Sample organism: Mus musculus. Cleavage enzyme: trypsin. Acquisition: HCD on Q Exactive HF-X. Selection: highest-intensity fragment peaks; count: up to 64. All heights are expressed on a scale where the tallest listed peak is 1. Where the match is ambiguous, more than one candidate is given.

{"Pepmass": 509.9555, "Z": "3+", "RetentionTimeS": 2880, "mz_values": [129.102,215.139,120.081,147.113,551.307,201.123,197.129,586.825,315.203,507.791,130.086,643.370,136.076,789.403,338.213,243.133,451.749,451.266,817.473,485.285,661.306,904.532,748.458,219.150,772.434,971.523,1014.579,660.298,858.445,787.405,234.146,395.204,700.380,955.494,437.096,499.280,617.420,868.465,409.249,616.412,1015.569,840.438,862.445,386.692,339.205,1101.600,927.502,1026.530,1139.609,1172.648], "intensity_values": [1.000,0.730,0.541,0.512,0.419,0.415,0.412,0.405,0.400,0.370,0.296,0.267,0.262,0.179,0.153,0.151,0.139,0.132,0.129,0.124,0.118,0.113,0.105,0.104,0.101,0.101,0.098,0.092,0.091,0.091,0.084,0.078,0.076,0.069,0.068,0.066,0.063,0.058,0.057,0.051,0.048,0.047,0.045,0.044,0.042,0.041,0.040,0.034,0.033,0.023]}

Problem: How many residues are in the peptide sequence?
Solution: Length: 14 residues.

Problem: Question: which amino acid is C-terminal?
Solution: K = lysine.

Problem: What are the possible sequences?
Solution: EILASPTRFPTPAK [99%]

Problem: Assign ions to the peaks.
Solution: 120.081 -> imm(F) | 129.102 -> y1-H2O | 130.086 -> y1-NH3 | 147.113 -> y1 | 201.123 -> y2-NH3 | 215.139 -> a2 | 243.133 -> b2 | 315.203 -> y3 | 338.213 -> b3-H2O | 409.249 -> b4-H2O | 499.280 -> b9-H2O 2+ | 507.791 -> y9 2+ | 551.307 -> y10 2+ | 586.825 -> y11 2+ | 643.370 -> y12 2+ | 700.380 -> internal PTRFPT | 1014.579 -> y9 | 1015.569 -> b9 | 1101.600 -> y10 | 1172.648 -> y11

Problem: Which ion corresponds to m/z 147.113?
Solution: It is y1 at m/z 147.113: the last residue (K), charge 1+.

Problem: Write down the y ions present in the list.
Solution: y1, y3, y9, y10, y11 and y12.